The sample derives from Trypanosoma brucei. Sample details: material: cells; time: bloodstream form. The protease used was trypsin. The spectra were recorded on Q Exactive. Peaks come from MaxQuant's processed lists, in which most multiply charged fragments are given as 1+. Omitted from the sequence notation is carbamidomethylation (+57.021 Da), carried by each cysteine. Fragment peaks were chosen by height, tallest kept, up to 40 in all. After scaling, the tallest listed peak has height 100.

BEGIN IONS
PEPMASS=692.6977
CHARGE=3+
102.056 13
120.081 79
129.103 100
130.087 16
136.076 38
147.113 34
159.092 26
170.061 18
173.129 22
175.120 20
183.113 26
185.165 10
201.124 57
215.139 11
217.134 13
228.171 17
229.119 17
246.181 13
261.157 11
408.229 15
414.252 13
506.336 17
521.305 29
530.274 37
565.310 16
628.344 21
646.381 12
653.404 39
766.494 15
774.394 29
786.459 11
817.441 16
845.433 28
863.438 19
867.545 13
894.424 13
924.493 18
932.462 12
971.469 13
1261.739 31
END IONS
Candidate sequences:
* EVYRPFASN[+0.9840]GSTIFFLVK: 0.85
* none of these: 0.15
Calculated monoisotopic mass: 2075.0728 Da
Error: -0.7 ppm
Intensity explained: 67%
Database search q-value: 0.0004
Protein match: Cytoplasmic dynein 2 heavy chain 1 (Tb11.02.0030, Q386R7)
Position in protein: 3497-3514
Organism: Trypanosoma brucei
Neutral mass: 2075.071 Da
Identified fragments:
y1 +K	147.113
y2 +V	246.181
y4 +FL	506.336
y5 +F	653.404
y6 +I	766.494
y7 +T	867.545
y16²⁺	924.493
b2 +EV	229.119
b7	863.438
y1-H2O	129.103
y1-NH3	130.087
y2-H2O	228.171
b4-H2O	530.274
b6-H2O	774.394
b7-H2O	845.433
b8-H2O	932.462
a1	102.056
a2	201.124
TI internal	215.139
IFF internal	408.229
imm. F	120.081
imm. Y	136.076